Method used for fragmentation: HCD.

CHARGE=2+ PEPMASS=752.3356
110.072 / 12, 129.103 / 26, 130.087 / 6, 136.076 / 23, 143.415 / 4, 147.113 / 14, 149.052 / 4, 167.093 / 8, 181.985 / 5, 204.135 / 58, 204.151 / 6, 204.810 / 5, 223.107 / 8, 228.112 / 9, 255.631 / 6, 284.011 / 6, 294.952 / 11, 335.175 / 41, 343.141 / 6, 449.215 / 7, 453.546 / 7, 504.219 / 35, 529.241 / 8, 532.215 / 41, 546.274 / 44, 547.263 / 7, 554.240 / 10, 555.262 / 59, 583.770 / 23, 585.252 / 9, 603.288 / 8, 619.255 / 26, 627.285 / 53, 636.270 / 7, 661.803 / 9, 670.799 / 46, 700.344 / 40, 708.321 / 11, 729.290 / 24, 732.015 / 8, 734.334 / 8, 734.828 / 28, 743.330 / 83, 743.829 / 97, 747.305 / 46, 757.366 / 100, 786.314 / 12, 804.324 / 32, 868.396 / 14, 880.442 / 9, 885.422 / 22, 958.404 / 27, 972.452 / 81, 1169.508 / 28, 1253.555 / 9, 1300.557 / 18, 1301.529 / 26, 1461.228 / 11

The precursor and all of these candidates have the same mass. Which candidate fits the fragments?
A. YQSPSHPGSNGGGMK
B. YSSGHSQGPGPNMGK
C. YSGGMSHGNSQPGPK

The answer is B, YSSGHSQGPGPNMGK.

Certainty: 0.99
Labelled peaks: {"110.072": "Imm-H", "129.103": "y1-H2O", "130.087": "y1-NH3", "136.076": "Imm-Y", "147.113": "y1", "204.135": "y2", "223.107": "a2", "335.175": "y3", "343.141": "internal PNM", "449.215": "y4", "504.219": "a5", "529.241": "y5-NH3", "532.215": "b5", "546.274": "y5", "554.240": "internal PGPNMG", "555.262": "y11^2+", "583.770": "y12^2+", "585.252": "b12^2+", "603.288": "y6", "619.255": "b6", "627.285": "y13^2+", "661.803": "y14-H2O^2+", "670.799": "y14^2+", "700.344": "y7", "729.290": "b7-H2O", "743.330": "prec-H2O^2+", "743.829": "prec-NH3^2+", "747.305": "b7", "757.366": "y8", "786.314": "b8-H2O", "804.324": "b8", "868.396": "y9-NH3", "885.422": "y9", "958.404": "b10", "972.452": "y10", "1169.508": "b12", "1253.555": "y13", "1300.557": "b13"}